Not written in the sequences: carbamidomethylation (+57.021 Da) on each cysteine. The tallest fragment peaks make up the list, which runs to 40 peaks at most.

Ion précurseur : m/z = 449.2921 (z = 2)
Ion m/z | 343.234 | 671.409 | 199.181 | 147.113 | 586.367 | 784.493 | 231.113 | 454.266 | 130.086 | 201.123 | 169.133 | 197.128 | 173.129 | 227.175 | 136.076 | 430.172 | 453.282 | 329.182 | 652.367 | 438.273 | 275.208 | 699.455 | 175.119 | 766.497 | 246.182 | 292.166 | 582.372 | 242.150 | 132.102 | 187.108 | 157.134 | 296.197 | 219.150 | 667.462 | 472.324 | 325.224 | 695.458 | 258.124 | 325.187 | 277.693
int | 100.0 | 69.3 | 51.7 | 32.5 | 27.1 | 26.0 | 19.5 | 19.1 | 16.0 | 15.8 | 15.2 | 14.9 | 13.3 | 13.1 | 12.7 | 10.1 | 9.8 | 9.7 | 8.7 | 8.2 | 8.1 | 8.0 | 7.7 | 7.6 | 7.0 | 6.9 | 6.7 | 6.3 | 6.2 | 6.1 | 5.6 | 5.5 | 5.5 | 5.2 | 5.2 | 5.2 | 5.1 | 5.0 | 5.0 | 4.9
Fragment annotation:
m/z 147.113: y1
m/z 246.182: y2
m/z 343.234: y3
m/z 671.409: y6
m/z 784.493: y7
m/z 227.175: b2
m/z 130.086: y1-NH3
m/z 325.224: y3-H2O
m/z 453.282: y4-H2O
m/z 454.266: y4-NH3
m/z 296.197: b3-H2O
m/z 199.181: a2
m/z 169.133: int. PV-CO
m/z 173.129: int. LS-CO
m/z 197.128: int. PV
m/z 201.123: int. LS
m/z 242.150: int. LQ
m/z 325.187: int. QPV
m/z 329.182: int. SLQ
m/z 438.273: int. LQPV
Proposed sequence: ILSLQPVK
Est. probability: 0.99
Mods: none
Calculated monoisotopic mass: 896.5695 Da
Precursor mass error: +0.2 ppm
Explained intensity: 72%
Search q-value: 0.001
Source protein: fructose-bisphosphatase (KK1_023618, A0A151T296)
Position in protein: 358-365
Measured neutral mass: 896.570 Da
Order taken from the database: S3-Q5

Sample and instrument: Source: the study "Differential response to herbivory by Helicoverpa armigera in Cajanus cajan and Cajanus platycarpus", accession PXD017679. Sample organism: Cajanus cajan. Sample conditions: material: leaf. The peptides result from digestion with trypsin. Acquired on Q Exactive HF.